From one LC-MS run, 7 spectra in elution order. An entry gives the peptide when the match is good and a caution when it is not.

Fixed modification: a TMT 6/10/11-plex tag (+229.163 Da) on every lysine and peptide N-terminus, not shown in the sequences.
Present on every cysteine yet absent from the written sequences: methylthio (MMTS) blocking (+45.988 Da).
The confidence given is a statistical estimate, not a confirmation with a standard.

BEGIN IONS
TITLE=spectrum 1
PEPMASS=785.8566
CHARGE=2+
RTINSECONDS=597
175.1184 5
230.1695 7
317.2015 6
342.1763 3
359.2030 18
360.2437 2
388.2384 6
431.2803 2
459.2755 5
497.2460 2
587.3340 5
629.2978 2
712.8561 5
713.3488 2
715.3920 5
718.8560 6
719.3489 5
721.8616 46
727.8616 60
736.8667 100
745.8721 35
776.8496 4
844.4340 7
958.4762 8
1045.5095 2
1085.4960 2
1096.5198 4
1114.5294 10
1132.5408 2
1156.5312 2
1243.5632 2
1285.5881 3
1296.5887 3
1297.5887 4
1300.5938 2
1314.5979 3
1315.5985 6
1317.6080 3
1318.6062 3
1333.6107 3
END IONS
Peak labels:
  175.1184 y1
  359.2030 y3
  317.2015 b1
  388.2384 b2
  459.2755 b3
  587.3340 b4
  715.3920 b5
  844.4340 b6
  958.4762 b7
  1045.5095 b8
  342.1763 y3-17
  629.2978 y6-98
  1085.4960 y10-98
  1156.5312 y11-98
  1114.5294 b9-98
  360.2437 a2
  431.2803 a3
  736.8667 parent-98^2
  776.8496 parent-18^2
  230.1695 cleaved tag
Peptide: SAAQQENSS(+79.97)PSR
Posterior probability: 0.98
Molecular formula: C56[13C]4H101N19[15N]O27P; Share of listed intensity explained: 50%; Cleavages seen: 10 of 11; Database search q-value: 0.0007; Protein match: CDKN2A-interacting protein (Cdkn2aip, Q8BI72); Protein positions: 161-172; Observed mass: 1569.699 Da

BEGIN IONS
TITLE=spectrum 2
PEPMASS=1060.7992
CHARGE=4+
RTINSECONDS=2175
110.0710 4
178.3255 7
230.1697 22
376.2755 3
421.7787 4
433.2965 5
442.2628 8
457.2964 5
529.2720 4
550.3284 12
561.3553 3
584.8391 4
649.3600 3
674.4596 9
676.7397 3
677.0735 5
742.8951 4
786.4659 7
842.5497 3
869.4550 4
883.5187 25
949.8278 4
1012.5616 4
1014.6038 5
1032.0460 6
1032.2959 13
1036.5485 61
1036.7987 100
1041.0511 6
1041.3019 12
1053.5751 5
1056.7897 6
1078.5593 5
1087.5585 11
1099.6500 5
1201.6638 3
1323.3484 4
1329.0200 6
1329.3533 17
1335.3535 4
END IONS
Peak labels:
  376.2755 y1
  433.2965 y2
  561.3553 y3
  786.4659 y5
  883.5187 y6
  442.2628 y6^2
  1012.5616 y7
  1014.6038 y12^2
  676.7397 y12^3
  674.4596 b2
  842.5497 b4
  421.7787 b4^2
  457.2964 b5^2
  1099.6500 b7
  550.3284 b7^2
  584.8391 b8-98^2
  649.3600 b9-98^2
  230.1697 cleaved tag
  677.0735 y12^3+i
Peptide: SKPAAADS(+79.97)EGEEEEEDTAKEKEPPQQGK
Posterior probability: 0.90
Molecular formula: C163[13C]20H297N39[15N]5O67P; Share of listed intensity explained: 32%; Cleavages seen: 11 of 27; Protein match: ATP-binding cassette sub-family F member 1 (Abcf1, Q6P542); Protein positions: 187-214; Observed mass: 4239.168 Da

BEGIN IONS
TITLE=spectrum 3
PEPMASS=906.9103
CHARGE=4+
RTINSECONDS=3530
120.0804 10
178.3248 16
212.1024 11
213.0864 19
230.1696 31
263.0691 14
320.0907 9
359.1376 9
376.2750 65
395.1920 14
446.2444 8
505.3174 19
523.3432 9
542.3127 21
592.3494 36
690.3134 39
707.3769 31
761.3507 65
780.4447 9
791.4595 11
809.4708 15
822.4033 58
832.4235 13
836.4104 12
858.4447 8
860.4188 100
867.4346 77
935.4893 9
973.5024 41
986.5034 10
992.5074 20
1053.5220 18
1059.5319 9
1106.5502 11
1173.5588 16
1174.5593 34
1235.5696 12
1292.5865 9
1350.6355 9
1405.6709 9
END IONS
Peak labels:
  376.2750 y1
  505.3174 y2
  592.3494 y3
  707.3769 y4
  822.4033 y5
  935.4893 y6
  992.5074 y7
  1106.5502 y8
  446.2444 b2
  690.3134 b4
  761.3507 b5
  860.4188 b6
  973.5024 b7
  1235.5696 b9
  1292.5865 b10
  1405.6709 b11
  832.4235 a6
  263.0691 int M(+15.99)D
  320.0907 int M(+15.99)DG
  230.1696 cleaved tag
Peptide: TDEDAVLM(+15.99)DGLTES(+79.97)DTASVNENGLDDSEK
Posterior probability: 0.30
Other contenders: TDEDAVLM(+15.99)DGLTESDTAS(+79.97)VNENGLDDSEK (prob. 0.30); TDEDAVLM(+15.99)DGLTESDT(+79.97)ASVNENGLDDSEK (prob. 0.15); TDEDAVLM(+15.99)DGLT(+79.97)ESDTASVNENGLDDSEK (prob. 0.15)
The fragments leave the site open.
Protein match: RNA-binding protein FXR1 (Fxr1, Q61584); Protein positions: 540-568; Observed mass: 3623.612 Da

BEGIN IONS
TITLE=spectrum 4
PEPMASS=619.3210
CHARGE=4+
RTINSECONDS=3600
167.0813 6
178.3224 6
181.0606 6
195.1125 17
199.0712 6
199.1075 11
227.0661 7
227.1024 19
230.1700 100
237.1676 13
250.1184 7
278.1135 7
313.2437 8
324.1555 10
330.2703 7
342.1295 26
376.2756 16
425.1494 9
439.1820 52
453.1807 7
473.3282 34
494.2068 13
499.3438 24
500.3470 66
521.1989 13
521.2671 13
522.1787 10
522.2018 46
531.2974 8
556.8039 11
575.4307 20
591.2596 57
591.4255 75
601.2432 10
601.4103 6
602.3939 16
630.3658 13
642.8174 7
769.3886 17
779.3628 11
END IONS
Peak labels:
  376.2756 y1
  473.3282 y2
  237.1676 y2^2
  531.2974 b3
  630.3658 b4
  779.3628 b5
  642.8174 b10^2
  769.3886 b13-98^2
  230.1700 cleaved tag
Peptide: TEAVCLSAPHLAS(+79.97)PPATPK
Posterior probability: 0.70
Other contenders: TEAVCLS(+79.97)APHLASPPATPK (prob. 0.10); TEAVCLSAPHLASPPAT(+79.97)PK (prob. 0.10)
The fragments leave the site open.
Protein match: Transcription factor Gibbin (Ahdc1, Q6PAL7); Protein positions: 1486-1504; Observed mass: 2473.255 Da

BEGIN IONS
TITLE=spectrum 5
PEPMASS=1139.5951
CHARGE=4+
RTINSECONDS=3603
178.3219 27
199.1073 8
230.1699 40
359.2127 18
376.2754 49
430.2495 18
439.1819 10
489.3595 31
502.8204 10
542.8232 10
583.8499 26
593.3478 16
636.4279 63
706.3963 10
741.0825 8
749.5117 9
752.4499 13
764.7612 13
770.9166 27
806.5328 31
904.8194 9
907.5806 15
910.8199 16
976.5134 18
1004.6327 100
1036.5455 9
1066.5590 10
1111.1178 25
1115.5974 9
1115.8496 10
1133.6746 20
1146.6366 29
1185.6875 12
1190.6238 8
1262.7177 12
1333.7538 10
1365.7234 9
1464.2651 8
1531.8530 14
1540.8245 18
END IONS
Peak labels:
  376.2754 y1
  489.3595 y2
  636.4279 y3
  749.5117 y4
  806.5328 y5
  907.5806 y6
  1004.6327 y7
  502.8204 y7^2
  1133.6746 y8
  1262.7177 y9
  1333.7538 y10
  1531.8530 y12
  359.2127 b1
  430.2495 b2
  583.8499 b7-98^2
  199.1073 int PT
  439.1819 int PPED
  752.4499 int PPKEA
  230.1699 cleaved tag
Peptide: EAPAKQT(+79.97)PEEPPKEAPPEDQSPTAEEPTGIFLK
Posterior probability: 0.85
Other contenders: something unlisted (prob. 0.15)
Molecular formula: C189[13C]16H325N42[15N]4O67P; Share of listed intensity explained: 62%; Cleavages seen: 13 of 32; Protein match: Myosin-binding protein C, fast-type (Mybpc2, Q5XKE0); Protein positions: 20-52; Observed mass: 4554.351 Da

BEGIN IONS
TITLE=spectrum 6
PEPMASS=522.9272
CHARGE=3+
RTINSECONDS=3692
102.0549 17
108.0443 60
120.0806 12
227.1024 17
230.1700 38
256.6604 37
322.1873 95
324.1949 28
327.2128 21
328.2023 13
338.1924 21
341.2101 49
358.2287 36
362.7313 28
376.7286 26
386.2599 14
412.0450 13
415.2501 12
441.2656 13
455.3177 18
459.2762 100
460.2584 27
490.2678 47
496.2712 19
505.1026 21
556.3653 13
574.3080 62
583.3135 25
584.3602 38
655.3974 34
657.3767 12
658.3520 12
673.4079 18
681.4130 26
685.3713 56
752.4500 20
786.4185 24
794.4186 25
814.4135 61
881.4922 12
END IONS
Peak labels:
  322.1873 y2
  794.4186 y6
  256.6604 b3-98^2
  338.1924 b4-98^2
  460.2584 b6-98^2
  574.3080 b8-98^2
  490.2678 parent-98^3
  120.0806 F immonium
  230.1700 cleaved tag
Peptide: RGS(+79.97)YPFIDFR
Posterior probability: 0.90
Molecular formula: C67[13C]4H105N17[15N]O20P; Share of listed intensity explained: 30%; Cleavages seen: 2 of 9; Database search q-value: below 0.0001; Protein match: 3',5'-cyclic-AMP phosphodiesterase 7B (Pde7b, Q9QXQ1); Protein positions: 43-52; Observed mass: 1565.760 Da

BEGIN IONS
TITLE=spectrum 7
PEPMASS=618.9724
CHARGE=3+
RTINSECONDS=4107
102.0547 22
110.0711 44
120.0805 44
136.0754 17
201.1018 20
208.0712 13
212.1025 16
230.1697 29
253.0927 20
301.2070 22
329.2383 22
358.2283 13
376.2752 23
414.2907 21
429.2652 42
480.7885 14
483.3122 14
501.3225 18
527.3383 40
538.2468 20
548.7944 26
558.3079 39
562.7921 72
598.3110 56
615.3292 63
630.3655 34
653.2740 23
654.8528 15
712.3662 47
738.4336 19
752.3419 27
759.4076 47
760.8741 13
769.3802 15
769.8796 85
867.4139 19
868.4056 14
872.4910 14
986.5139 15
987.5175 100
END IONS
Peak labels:
  538.2468 y4
  653.2740 y5
  752.3419 y6
  329.2383 b1
  527.3383 b3
  738.4336 b5
  230.1697 cleaved tag
Peptide: VPTPNVS(+79.97)VVDLTCR
Posterior probability: 0.90
Molecular formula: C73[13C]4H133N19[15N]O26PS2; Share of listed intensity explained: 15%; Cleavages seen: 6 of 13; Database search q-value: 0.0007; Observed mass: 1853.895 Da

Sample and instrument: Taxonomy: Mus musculus. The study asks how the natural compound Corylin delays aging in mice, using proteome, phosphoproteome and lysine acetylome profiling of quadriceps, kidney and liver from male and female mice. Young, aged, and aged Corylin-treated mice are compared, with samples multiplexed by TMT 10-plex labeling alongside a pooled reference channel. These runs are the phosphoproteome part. Sample details: strain: C57BL/6J; material: quadriceps muscle; extract: TiO2 phosphopeptide enrichment (acetyl-lysine flow-through); sex: female; mixed groups: young, aged, aged + Corylin, pooled reference. Digested with trypsin. The spectra were recorded on Orbitrap Fusion Lumos.